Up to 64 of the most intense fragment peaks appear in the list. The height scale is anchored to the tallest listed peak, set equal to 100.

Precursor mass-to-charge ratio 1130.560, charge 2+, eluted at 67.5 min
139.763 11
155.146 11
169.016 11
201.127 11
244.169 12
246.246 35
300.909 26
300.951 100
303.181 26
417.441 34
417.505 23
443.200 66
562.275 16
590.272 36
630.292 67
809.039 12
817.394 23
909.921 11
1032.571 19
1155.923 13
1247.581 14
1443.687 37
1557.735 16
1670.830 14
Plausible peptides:
  (+26)-MAVDFLNPVFNNELPDDQR (long shot, 35%)
Neutral mass: 2259.105 Da
Fragment matches:
ion	m/z
y2	303.181
b4	443.200
a5	562.275
b5	590.272
y5	630.292
b7	817.394
y10	1247.581
y12	1443.687
y13	1557.735
y14	1670.830

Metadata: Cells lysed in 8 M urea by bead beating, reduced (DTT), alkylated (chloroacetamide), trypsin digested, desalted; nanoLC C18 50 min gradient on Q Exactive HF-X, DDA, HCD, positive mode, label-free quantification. Proteolytic enzyme: trypsin. The instrument was Q Exactive HF-X, and the fragmentation method was HCD.